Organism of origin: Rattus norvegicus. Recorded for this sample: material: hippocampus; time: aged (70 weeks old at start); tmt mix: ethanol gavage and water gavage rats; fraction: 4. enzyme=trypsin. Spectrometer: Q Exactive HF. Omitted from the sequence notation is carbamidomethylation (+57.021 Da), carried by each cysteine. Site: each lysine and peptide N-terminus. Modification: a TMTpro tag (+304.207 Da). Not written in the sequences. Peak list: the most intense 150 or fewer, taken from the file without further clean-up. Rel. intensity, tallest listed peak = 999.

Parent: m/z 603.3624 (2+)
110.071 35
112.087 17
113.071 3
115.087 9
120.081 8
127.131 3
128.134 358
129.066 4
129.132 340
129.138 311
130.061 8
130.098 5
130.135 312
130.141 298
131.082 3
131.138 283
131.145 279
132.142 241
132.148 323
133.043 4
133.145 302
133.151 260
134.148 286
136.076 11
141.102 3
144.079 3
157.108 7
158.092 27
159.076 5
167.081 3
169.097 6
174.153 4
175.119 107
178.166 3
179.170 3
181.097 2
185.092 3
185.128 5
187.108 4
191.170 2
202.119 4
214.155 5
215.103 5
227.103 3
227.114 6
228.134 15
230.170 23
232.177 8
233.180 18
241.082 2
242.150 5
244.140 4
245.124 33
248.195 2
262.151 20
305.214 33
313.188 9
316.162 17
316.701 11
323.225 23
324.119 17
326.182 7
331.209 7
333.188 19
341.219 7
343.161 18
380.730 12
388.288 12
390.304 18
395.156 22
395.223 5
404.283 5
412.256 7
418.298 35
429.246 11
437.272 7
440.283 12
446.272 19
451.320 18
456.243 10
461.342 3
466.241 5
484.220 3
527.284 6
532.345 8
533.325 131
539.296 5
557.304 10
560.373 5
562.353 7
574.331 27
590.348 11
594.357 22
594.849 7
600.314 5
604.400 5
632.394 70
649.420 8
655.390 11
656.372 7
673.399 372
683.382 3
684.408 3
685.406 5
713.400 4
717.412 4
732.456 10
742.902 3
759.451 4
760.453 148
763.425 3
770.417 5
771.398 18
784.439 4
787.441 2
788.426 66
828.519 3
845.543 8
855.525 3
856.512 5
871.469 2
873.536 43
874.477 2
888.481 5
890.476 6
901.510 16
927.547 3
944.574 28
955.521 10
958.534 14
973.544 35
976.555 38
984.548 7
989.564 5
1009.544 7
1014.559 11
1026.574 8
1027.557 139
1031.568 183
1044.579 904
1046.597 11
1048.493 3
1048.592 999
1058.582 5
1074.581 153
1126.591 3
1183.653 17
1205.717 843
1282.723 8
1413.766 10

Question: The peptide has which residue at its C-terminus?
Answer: Arginine, R.

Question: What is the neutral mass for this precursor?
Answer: Using (m/z − 1.00728) × 2, the mass is 1204.710 Da.

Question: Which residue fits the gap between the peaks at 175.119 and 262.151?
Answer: Peak-to-peak difference 87.032; matches serine (S), residue mass 87.032.

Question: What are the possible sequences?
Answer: LDVQLASR
Match probability: 99%

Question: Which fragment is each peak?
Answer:
112.087 → Imm-R-17
127.131 → tag reporter
128.134 → tag reporter
129.132 → tag reporter
129.138 → tag reporter
130.135 → tag reporter
130.141 → tag reporter
131.138 → tag reporter
131.145 → tag reporter
132.142 → tag reporter
132.148 → tag reporter
133.145 → tag reporter
133.151 → tag reporter
134.148 → tag reporter
157.108 → y1-18
158.092 → y1-17
175.119 → y1
244.140 → y2-18
245.124 → y2-17
262.151 → y2
305.214 → cleaved tag
313.188 → internal QLA
316.162 → y3-17
333.188 → y3
341.219 → internal VQL
343.161 → internal DVQ
390.304 → a1
412.256 → internal VQLA
418.298 → b1
429.246 → y4-17
446.272 → y4
456.243 → internal DVQL
533.325 → b2
557.304 → y5-17
574.331 → y5
594.357 → precursor-18^2
594.849 → precursor-17^2
632.394 → b3
655.390 → y6-18
656.372 → y6-17
673.399 → y6
732.456 → a4
760.453 → b4
770.417 → y7-18
771.398 → y7-17
788.426 → y7
845.543 → a5
855.525 → b5-18
856.512 → b5-17
873.536 → b5
927.547 → b6-17
944.574 → b6
1205.717 → precursor